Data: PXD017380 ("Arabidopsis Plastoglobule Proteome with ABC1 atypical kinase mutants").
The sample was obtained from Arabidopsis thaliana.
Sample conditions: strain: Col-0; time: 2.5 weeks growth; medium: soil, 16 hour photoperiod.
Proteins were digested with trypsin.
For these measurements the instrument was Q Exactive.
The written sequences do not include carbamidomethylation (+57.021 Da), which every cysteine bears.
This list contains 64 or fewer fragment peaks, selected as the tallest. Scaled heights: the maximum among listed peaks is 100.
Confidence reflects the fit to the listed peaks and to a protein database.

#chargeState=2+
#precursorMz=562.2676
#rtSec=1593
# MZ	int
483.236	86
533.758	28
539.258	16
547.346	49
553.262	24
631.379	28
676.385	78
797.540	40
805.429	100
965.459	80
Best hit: GTCEEMIKR - 50%; else GTCEEMLKR - 50%
Leucine and isoleucine cannot be told apart here.
Precursor neutral mass: 1122.521 Da
Labelled peaks under the best match:
| m/z | ion |
|---|---|
| 483.236 | y7^2 |
| 533.758 | y8^2 |
| 547.346 | y4 |
| 553.262 | prec-H2O^2 |
| 676.385 | y5 |
| 805.429 | y6 |
| 965.459 | y7 |